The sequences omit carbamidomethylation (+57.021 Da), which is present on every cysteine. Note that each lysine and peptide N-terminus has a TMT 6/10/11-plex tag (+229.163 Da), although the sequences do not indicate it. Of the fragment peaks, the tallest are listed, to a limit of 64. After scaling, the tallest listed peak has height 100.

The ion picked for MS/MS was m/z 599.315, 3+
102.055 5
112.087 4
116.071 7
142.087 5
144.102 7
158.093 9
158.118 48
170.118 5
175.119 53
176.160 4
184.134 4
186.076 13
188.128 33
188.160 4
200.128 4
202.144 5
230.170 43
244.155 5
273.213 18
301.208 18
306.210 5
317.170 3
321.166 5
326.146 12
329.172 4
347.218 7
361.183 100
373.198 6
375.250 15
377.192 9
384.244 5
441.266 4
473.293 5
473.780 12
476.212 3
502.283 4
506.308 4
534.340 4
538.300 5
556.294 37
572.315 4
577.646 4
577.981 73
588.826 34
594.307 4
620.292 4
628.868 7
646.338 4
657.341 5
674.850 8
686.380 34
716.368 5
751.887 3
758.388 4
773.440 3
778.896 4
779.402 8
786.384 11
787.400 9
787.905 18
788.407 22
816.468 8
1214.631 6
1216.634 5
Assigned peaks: 102.055: imm(E); 112.087: imm(R-NH3); 158.093: y1-NH3; 175.119: y1; 230.170: cleaved tag; 273.213: a1; 301.208: b1; 361.183: y3; 384.244: b2-CH4SO; 441.266: b3-CH4SO; 473.780: y6^2+; 476.212: y4; 538.300: y7^2+; 556.294: b4-CH4SO; 577.981: prec-CH4SO^3+; 588.826: y8^2+; 620.292: b4; 646.338: y9^2+; 657.341: b5-CH4SO; 674.850: y10^2+; 786.384: b6-CH4SO
Top candidate: AM[+15.9949]GDTEIKDGER, 99%
Modified residues: oxidation on M2
Chemical formula: C68[13C]8H128N18[15N]2O27S
Theoretical neutral mass: 1794.9188 Da
Intensity explained: 55%
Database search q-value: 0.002
Protein's organism: Mus musculus
Neutral mass: 1794.923 Da

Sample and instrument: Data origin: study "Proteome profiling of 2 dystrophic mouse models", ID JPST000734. The sample was taken from Mus musculus. Recorded for this sample: strain: C57BL/6 background; material: tibialis anterior muscle; health: mixed: healthy and Duchenne muscular dystrophy models; time: 16 weeks of age; multiplexed genotypes: wild type, mdx, mdx52 (3 mice each); fraction: IEF fraction 36. Proteins were subjected to digestion with trypsin. Setup: Q Exactive, HCD.